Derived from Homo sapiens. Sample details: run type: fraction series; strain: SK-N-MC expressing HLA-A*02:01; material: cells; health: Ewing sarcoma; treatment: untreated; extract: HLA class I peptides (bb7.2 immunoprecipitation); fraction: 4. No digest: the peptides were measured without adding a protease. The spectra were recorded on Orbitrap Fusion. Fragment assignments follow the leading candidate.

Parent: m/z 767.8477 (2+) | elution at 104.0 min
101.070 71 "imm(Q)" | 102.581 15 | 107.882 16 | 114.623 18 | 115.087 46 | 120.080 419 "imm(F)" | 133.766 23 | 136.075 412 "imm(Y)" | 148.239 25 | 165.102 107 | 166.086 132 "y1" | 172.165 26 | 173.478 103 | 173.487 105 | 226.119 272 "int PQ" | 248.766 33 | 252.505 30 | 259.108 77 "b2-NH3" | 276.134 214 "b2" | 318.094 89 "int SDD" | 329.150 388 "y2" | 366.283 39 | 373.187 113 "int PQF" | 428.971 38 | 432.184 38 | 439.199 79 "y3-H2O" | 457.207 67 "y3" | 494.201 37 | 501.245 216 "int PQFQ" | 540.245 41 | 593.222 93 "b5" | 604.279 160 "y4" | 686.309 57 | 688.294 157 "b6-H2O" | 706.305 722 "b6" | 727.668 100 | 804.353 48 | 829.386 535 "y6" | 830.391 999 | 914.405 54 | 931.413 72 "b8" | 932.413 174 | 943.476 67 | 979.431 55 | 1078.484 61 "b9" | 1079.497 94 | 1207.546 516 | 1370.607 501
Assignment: FQSDDLPQFQYF - near certain
Modified residues: none | Calculated mass: 1533.6776 Da | Precursor error: +2.1 ppm | Intensity explained: 56% | Bonds covered: 7 of 11 | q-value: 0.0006 | Protein match: Stonin-1 (STON1, Q9Y6Q2) | Protein positions: 165-176